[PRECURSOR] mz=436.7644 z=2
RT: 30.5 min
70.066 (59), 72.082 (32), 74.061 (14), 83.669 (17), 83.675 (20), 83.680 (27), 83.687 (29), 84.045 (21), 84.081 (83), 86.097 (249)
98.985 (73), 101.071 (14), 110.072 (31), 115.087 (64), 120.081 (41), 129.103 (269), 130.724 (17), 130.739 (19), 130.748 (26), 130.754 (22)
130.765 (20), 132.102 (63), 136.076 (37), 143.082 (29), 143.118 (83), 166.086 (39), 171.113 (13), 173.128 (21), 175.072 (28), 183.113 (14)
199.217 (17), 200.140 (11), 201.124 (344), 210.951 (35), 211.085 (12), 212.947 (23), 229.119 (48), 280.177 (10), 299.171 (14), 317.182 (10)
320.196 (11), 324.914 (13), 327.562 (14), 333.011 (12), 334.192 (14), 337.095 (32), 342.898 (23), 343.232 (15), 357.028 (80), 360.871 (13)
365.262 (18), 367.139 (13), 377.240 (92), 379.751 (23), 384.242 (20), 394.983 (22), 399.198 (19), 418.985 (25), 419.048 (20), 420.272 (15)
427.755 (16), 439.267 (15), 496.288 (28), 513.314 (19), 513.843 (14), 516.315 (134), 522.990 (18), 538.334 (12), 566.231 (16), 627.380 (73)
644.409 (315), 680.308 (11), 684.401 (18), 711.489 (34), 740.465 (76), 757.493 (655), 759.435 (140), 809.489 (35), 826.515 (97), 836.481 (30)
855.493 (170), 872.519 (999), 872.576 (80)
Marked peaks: imm. Q-NH3 84.045, imm. K-NH3 84.081, imm. L/I 86.097, imm. Q 101.071, y1 132.102, y2-H2O 171.113, a2 201.124, b2 229.119, y3-H2O 299.171, y3 317.182, b6-NH3²⁺ 334.192, precursor-H2O²⁺ 427.755, y5 516.315, b5-H2O 538.334, y6-NH3 627.380, y6 644.409, b6 684.401, y7-NH3 740.465, y7 757.493, precursor 872.519
Peptide call: DLKKAQGI, 95%
Mods: none; Formula: C38H69N11O12; Calculated mass: 871.5127 Da; Precursor error: +1.8 ppm; Matched intensity: 58%; Bonds covered: 6 of 7; Organism: Homo sapiens; Observed mass: 871.514 Da; Order taken from the database: K4-A5

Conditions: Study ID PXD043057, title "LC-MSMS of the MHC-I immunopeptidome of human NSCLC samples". The sample was taken from Homo sapiens. Sample conditions: material: lung tumor tissue; clinical group: non-small cell lung carcinoma; extract: MHC class I immunoprecipitation (W6/32), eluted peptides. No protease was added before measurement. Data were collected on orbitrap.